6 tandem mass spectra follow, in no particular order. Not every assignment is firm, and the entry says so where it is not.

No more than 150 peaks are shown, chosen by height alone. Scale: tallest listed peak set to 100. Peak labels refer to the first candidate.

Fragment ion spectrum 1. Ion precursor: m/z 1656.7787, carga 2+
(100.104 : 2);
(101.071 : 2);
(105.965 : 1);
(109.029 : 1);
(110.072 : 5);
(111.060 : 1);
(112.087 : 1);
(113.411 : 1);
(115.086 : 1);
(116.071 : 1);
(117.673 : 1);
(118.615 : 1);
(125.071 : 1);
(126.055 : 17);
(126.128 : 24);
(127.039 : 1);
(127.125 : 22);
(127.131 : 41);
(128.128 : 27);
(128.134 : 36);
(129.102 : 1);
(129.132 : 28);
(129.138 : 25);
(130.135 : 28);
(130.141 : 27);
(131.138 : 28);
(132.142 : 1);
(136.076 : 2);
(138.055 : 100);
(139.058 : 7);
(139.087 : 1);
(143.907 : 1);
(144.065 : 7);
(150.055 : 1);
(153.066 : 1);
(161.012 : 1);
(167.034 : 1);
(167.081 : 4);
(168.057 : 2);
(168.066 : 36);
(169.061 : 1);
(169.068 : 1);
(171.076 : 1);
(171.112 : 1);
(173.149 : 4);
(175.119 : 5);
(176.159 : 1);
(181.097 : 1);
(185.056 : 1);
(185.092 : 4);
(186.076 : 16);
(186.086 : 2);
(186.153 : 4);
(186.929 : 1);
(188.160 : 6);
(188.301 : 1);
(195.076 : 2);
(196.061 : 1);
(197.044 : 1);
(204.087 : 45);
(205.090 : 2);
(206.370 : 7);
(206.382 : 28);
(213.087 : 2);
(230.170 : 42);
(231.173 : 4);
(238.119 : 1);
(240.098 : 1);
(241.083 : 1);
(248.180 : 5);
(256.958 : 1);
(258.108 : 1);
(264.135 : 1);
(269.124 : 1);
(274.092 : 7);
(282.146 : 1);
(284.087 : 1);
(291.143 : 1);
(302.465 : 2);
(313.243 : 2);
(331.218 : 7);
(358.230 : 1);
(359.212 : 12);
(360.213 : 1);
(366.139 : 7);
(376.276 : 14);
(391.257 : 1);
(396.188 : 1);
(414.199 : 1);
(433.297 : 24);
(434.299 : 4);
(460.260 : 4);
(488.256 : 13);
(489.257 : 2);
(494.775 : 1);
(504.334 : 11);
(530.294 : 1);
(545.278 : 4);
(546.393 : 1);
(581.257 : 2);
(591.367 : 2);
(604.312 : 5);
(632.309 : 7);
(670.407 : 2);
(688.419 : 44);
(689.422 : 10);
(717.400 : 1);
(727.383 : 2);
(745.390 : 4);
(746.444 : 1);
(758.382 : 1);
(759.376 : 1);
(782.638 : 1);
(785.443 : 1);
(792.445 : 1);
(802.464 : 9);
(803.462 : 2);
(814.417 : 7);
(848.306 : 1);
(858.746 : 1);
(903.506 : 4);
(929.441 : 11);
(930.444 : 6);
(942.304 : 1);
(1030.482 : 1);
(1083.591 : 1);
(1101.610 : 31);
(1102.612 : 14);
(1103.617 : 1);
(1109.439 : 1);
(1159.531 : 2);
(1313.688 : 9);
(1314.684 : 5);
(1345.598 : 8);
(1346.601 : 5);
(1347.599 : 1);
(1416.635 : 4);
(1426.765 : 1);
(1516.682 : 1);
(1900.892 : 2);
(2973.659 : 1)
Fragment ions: -
Plausible peptides: unknown

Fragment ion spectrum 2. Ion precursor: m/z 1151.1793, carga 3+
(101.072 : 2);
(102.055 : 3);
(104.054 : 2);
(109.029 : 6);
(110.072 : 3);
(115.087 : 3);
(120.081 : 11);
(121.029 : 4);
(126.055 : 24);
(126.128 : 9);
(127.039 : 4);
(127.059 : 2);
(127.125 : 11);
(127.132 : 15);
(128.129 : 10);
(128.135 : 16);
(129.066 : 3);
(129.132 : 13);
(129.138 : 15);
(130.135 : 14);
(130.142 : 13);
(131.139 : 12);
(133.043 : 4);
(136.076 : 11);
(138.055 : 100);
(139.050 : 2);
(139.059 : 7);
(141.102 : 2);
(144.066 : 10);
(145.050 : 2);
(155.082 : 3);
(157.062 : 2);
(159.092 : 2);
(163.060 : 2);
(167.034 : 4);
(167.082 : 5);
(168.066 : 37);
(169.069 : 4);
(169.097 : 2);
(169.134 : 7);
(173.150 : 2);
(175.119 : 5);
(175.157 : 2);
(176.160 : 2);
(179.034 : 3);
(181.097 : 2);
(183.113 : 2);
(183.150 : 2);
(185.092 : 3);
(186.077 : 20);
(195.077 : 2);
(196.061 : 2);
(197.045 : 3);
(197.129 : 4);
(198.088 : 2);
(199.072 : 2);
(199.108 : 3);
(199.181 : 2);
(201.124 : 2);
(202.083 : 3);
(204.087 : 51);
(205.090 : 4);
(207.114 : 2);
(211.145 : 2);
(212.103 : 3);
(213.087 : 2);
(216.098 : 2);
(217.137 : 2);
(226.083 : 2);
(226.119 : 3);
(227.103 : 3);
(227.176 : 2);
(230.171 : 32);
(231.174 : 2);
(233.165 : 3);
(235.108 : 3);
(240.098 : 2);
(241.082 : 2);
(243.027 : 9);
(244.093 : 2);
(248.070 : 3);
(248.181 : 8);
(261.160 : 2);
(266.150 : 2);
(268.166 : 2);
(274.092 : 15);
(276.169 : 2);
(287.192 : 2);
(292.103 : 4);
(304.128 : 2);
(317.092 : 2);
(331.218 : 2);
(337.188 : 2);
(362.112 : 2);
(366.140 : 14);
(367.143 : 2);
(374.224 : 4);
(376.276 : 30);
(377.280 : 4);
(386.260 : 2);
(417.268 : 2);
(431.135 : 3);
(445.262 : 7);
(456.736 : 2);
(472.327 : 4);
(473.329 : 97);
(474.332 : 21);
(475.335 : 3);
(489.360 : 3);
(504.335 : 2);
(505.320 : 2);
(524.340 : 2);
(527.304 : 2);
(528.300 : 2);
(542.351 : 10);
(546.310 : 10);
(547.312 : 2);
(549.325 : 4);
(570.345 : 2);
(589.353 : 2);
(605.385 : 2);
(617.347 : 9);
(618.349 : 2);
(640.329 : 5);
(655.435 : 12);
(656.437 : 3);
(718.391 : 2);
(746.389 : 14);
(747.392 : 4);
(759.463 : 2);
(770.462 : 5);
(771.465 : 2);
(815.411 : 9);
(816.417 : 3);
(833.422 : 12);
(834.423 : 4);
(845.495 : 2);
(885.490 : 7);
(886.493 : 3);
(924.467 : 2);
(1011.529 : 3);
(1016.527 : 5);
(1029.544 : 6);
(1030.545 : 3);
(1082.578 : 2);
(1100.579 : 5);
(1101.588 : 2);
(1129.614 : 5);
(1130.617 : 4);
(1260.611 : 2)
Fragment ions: -
Plausible peptides: no confident match

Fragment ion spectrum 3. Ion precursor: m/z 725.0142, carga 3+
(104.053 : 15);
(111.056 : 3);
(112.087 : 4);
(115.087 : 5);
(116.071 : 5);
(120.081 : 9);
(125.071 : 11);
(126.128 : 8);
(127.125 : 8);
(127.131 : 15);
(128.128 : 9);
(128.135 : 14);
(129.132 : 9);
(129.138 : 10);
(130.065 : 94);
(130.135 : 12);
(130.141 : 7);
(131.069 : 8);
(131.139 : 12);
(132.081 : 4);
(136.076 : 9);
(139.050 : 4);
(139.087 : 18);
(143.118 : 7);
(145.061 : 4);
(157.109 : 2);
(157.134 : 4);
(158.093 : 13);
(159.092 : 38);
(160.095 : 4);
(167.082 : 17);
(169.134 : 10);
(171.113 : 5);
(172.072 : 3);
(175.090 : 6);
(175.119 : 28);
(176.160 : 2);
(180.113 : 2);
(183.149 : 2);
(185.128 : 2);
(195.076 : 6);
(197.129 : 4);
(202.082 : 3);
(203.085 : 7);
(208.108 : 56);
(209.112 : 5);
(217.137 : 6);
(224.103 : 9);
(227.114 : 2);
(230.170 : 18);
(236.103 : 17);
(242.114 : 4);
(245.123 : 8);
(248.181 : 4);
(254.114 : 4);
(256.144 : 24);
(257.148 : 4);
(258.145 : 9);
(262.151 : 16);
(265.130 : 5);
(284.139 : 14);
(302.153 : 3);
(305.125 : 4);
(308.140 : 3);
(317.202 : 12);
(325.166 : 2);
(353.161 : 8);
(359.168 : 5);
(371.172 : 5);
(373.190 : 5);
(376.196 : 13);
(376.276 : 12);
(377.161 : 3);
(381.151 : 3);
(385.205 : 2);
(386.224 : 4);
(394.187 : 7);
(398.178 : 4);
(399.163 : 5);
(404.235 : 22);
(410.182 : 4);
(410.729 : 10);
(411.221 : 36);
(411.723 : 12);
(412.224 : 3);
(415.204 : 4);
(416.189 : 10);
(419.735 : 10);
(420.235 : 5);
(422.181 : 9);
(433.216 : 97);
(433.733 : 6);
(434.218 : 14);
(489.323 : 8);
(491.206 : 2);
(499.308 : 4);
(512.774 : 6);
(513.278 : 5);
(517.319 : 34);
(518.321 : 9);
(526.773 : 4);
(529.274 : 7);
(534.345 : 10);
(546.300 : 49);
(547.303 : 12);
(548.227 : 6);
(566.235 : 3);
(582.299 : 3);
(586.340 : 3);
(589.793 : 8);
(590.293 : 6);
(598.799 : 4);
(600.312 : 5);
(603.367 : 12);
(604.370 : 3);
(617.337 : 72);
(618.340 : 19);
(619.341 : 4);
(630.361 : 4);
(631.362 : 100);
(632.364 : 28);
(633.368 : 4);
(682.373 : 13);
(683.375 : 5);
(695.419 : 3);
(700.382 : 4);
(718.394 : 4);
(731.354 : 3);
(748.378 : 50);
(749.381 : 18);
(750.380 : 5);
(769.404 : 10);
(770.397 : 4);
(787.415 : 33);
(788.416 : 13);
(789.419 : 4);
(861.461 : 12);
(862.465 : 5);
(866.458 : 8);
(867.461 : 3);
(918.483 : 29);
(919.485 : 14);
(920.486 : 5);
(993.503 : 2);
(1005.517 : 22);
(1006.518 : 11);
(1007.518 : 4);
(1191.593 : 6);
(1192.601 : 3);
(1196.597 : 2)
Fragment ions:
175.119  y1 +R
262.151  y2 +S
376.196  y3 +N
433.216  y4 +G
546.300  y5 +L
617.337  y6 +A
748.378  y7 +M
861.461  y8 +L
918.483  y9 +G
1005.517  y10 +S
1191.593  y11 +W
317.202  b1 +(tmt)-S
404.235  b2 +S
517.319  b3 +L
631.362  b4 +N
718.394  b5 +S
157.109  y1-H2O
158.093  y1-NH3
245.123  y2-NH3
359.168  y3-NH3
415.204  y4-H2O
416.189  y4-NH3
208.108  y4-H2O(2+)
529.274  y5-NH3
600.312  y6-NH3
731.354  y7-NH3
386.224  b2-H2O
499.308  b3-H2O
700.382  b5-H2O
787.415  b6-H3PO4
489.323  a3
603.367  a4
143.118  internal GL-CO
145.061  internal SG
157.134  internal AL-CO
171.113  internal GL
172.072  internal GN
175.090  internal MA-CO
185.128  internal AL
202.082  internal NS
203.085  internal MA
256.144  internal PW-CO
258.145  internal SGL
284.139  internal PW
302.153  internal GLM
353.161  internal PWS-H2O
371.172  internal PWS
373.190  internal GLMA
104.053  immonium M
112.087  immonium R-NH3
159.092  immonium W
230.170  tag ion
126.128  reporter
127.125  reporter
127.131  reporter
128.128  reporter
128.135  reporter
129.132  reporter
129.138  reporter
130.135  reporter
130.141  reporter
131.139  reporter
160.095  immonium W 13C
257.148  internal PW-CO 13C
434.218  y4 13C
518.321  b3 13C
547.303  y5 13C
604.370  a4 13C
618.340  y6 13C
619.341  y6 13C2
632.364  b4 13C
633.368  b4 13C2
749.381  y7 13C
750.380  y7 13C2
788.416  b6-H3PO4 13C
789.419  b6-H3PO4 13C2
862.465  y8 13C
919.485  y9 13C
920.486  y9 13C2
1006.518  y10 13C
1007.518  y10 13C2
1192.601  y11 13C
Plausible peptides:
1) (tmt)-SSLNSS(ph)PWSGLMALGNSR - 98%
PTMs: a TMT 6/10/11-plex tag on the N-terminus and phosphorylation on S6
Theoretical neutral mass: 2172.0238 Da
Order taken from the database: S6-P7

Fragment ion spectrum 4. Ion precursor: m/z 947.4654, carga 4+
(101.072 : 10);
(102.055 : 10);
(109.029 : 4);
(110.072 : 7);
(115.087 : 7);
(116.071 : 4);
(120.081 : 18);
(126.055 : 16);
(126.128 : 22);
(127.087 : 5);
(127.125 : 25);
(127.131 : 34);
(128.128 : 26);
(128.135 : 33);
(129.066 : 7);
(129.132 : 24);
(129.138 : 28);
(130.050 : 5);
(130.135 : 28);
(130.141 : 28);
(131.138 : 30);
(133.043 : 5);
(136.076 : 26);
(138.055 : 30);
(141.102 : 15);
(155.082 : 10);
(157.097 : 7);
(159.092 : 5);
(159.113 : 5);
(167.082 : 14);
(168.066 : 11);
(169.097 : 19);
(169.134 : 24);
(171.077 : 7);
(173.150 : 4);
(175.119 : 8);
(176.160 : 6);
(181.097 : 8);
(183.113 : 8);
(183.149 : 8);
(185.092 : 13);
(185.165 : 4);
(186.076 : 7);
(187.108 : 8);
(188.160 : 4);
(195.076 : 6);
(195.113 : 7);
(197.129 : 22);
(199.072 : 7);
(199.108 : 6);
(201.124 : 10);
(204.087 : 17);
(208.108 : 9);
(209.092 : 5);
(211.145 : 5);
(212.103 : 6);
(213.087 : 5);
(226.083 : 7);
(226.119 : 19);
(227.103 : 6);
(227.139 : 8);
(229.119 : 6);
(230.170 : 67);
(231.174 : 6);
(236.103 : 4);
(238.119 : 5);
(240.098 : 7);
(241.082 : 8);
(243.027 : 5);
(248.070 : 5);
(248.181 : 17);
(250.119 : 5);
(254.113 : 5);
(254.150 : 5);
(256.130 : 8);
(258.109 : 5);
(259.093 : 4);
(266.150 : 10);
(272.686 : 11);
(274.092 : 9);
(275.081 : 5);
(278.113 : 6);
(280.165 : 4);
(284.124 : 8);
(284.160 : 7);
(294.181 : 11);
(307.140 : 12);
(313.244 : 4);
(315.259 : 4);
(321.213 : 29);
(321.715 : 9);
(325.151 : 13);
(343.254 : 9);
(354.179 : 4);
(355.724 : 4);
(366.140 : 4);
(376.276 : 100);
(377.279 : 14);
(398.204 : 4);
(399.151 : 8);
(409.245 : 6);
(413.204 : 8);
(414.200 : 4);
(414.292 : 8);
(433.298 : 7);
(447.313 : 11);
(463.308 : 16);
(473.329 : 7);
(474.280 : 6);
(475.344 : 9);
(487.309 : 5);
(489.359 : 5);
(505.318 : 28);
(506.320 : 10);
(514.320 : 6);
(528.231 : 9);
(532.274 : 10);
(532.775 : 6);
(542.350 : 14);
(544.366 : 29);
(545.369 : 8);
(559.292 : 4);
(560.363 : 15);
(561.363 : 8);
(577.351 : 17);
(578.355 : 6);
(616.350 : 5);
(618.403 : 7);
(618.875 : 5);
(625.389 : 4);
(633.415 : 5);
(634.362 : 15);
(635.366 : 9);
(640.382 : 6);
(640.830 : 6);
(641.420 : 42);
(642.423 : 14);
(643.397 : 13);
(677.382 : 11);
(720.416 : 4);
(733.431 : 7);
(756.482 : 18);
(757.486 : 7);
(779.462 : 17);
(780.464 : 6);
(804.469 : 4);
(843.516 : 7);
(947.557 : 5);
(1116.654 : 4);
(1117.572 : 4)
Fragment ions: -
Plausible peptides: no confident match

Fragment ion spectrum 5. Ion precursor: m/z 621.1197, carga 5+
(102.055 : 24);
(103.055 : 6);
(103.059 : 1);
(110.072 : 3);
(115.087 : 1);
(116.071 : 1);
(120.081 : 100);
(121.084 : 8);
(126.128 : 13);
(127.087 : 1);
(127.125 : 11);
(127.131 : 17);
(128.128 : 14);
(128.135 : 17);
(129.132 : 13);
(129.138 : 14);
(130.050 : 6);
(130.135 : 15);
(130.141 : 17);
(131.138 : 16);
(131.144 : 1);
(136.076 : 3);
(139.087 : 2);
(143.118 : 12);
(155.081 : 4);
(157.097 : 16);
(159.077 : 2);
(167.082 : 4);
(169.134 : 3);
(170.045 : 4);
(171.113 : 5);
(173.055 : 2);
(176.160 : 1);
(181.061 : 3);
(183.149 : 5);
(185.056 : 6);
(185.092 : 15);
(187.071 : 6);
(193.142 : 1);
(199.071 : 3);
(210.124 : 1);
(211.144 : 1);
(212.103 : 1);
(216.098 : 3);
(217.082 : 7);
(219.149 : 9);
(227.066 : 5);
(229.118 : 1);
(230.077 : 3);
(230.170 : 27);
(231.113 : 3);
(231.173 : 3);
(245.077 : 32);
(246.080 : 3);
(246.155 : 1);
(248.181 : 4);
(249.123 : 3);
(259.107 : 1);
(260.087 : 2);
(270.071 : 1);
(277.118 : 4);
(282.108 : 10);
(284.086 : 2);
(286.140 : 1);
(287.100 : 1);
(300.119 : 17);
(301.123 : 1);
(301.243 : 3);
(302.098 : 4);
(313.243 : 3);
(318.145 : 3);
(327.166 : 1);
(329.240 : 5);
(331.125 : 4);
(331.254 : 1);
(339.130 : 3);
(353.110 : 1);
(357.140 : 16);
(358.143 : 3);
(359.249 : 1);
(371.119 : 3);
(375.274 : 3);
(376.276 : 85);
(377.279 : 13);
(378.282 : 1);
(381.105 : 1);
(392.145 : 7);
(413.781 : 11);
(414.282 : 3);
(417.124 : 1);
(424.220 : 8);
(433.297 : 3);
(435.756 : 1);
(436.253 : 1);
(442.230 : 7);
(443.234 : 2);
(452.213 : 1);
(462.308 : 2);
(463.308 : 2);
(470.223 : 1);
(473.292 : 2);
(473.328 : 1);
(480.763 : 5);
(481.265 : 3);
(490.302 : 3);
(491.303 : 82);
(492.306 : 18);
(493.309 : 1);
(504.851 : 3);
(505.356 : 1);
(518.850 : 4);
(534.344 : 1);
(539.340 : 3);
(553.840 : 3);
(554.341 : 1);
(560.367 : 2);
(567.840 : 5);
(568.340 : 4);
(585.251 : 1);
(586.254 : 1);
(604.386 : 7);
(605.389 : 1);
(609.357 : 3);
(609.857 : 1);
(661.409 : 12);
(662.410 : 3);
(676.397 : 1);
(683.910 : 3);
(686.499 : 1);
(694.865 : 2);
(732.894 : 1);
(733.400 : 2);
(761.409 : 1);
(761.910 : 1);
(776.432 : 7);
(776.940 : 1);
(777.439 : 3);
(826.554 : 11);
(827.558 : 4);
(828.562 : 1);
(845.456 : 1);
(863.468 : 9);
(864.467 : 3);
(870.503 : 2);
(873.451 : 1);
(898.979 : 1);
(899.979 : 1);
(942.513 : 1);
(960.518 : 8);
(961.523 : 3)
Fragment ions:
376.276  y1 +K(tmt)
491.303  y2 +D
246.155  y2(2+)
604.386  y3 +L
661.409  y4 +G
776.432  y5 +D
863.468  y6 +S
960.518  y7 +P
480.763  y7(2+)
329.240  b1 +(tmt)-V
686.499  b2 +K(tmt)
567.840  b6(2+)
732.894  b9(2+) +TND
761.409  b10(2+) +G
359.249  y1-NH3
473.292  y2-H2O
845.456  y6-H2O
942.513  y7-H2O
826.554  b4-H3PO4
413.781  b4-H3PO4(2+)
462.308  b5-H3PO4(2+)
518.850  b6-H3PO4(2+)
609.357  b7-H2O(2+)
683.910  b9-H3PO4(2+)
898.979  b13-H3PO4(2+)
301.243  a1
143.118  internal GL-CO
157.097  internal PS-CO
159.077  internal GE-CO
167.082  internal PS-H2O
171.113  internal GL
173.055  internal DG
183.149  internal PI-CO
185.092  internal PS
187.071  internal GE
211.144  internal PI
216.098  internal TN
217.082  internal ED-CO
227.066  internal ED-H2O
229.118  internal LD
230.077  internal ND
245.077  internal ED
249.123  internal EF-CO
259.107  internal EF-H2O
260.087  internal SDG
277.118  internal EF
282.108  internal PSD-H2O
284.086  internal DGE-H2O
286.140  internal DGL
287.100  internal NDG
300.119  internal PSD
302.098  internal DGE
331.125  internal TND
357.140  internal PSDG
392.145  internal DEF
417.124  internal DGED
470.223  internal PSDGL
585.251  internal PSDGLD
102.055  immonium E
120.081  immonium F
230.170  tag ion
126.128  reporter
127.125  reporter
127.131  reporter
128.128  reporter
128.135  reporter
129.132  reporter
129.138  reporter
130.135  reporter
130.141  reporter
131.138  reporter
131.144  reporter
103.059  immonium E 13C
121.084  immonium F 13C
231.173  tag ion 13C
246.080  internal ED 13C
301.123  internal PSD 13C
358.143  internal PSDG 13C
377.279  y1 13C
378.282  y1 13C2
414.282  b4-H3PO4(2+) 13C
481.265  y7(2+) 13C
492.306  y2 13C
493.309  y2 13C2
568.340  b6(2+) 13C
586.254  internal PSDGLD 13C
605.389  y3 13C
609.857  b7-H2O(2+) 13C
662.410  y4 13C
733.400  b9(2+) 13C
761.910  b10(2+) 13C
777.439  y5 13C
827.558  b4-H3PO4 13C
828.562  b4-H3PO4 13C2
864.467  y6 13C
961.523  y7 13C
Plausible peptides:
1) (tmt)-VK(tmt)AS(ph)PITNDGEDEFVPSDGLDK(tmt) isolated at M+1 - 99%
PTMs: a TMT 6/10/11-plex tag on the N-terminus, a TMT 6/10/11-plex tag on K2, phosphorylation on S4 and a TMT 6/10/11-plex tag on K22
Theoretical neutral mass: 3099.5622 Da
Order taken from the database: A3-I6, T7-D9, E11-V15

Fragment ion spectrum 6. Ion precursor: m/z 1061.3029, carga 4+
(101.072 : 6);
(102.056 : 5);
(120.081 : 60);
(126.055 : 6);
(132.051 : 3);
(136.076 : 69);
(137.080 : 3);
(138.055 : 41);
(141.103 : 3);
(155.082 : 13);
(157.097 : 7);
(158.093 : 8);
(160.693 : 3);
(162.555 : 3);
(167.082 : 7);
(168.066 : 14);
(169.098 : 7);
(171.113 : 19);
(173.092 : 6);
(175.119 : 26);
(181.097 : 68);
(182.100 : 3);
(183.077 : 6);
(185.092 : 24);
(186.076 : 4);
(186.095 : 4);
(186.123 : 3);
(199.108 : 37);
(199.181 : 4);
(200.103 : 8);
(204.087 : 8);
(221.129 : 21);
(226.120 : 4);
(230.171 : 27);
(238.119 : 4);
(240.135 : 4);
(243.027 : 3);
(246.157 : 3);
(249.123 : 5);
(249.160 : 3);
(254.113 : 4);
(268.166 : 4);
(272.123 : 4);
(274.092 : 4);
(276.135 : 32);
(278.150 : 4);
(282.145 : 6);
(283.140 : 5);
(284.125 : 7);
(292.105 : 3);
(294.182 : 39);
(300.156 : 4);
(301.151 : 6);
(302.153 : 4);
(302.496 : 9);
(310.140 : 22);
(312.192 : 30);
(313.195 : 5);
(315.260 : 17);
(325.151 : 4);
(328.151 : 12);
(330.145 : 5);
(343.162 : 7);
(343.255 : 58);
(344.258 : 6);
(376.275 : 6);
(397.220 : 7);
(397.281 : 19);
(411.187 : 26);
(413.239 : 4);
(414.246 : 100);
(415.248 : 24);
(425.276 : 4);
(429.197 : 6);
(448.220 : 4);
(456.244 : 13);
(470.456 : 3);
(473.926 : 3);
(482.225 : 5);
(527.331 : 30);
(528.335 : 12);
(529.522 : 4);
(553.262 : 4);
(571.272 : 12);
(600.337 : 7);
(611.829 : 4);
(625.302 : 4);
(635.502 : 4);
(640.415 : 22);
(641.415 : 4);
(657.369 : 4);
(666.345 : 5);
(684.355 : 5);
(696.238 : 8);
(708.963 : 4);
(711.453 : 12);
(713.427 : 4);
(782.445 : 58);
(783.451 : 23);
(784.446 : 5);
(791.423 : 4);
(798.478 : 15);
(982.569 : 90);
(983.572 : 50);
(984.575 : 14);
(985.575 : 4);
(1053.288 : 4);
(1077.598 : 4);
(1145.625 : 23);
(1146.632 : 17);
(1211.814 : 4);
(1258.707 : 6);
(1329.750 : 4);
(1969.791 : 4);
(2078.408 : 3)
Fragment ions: -
Plausible peptides: no confident match

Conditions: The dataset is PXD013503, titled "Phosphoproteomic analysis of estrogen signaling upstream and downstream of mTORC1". Sample source (organism): Homo sapiens. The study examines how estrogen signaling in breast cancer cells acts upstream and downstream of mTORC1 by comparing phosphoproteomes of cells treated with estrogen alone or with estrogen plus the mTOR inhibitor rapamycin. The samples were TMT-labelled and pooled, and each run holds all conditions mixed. Run on Q Exactive.